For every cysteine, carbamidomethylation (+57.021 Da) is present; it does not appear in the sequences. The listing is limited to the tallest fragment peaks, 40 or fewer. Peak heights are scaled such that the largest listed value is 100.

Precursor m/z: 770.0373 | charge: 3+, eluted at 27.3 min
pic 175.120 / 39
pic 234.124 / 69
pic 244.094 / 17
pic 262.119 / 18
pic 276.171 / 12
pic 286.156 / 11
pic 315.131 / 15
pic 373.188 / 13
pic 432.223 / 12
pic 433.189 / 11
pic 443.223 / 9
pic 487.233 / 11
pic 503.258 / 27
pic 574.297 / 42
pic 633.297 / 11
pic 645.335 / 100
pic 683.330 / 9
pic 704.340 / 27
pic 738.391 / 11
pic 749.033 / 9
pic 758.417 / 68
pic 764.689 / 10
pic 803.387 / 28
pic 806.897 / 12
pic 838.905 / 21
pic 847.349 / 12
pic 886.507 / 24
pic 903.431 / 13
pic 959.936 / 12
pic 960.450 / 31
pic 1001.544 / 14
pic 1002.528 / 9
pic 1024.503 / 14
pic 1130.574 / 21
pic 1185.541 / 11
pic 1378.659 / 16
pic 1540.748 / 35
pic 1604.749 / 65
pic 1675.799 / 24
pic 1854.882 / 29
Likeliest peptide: NFKNEAPETM[+15.9949]EDKIAAAAADR
Match confidence: high, 99%
Calculated mass: 2307.0801 Da; Backbone bonds with an ion: 14 of 20; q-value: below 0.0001; Protein: Uncharacterized protein (SMACR_02856, A0A8S8ZPR3); Protein positions: 586-606; Residues whose order the peaks leave open: N1-F2, N4-E5, P7-E8, T9-M10, A18-D20
Annotation: y1 175.120, a2 234.124, internal NE 244.094, b2 262.119, internal FK 276.171, internal NEA 315.131, b3-17 373.188, y4 432.223, internal KNEA 443.223, b4-17 487.233, y5 503.258, y6 574.297, b5 633.297, y7 645.335, b6 704.340, y8 758.417, y9 886.507, b16^2+ 903.431, y18^2+ 959.936, y10 1001.544, y11 1130.574, y13 1378.659, y15 1604.749, y16 1675.799, y18-64 1854.882

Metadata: Species sampled: Sordaria macrospora. The sample: strain: R19027 (wild type); genotype: wild type; genome: PRJNA391581; material: mycelium; time: 7 days; medium: BMM liquid medium; method: trypsin digestion, pH 8. The protease used was trypsin.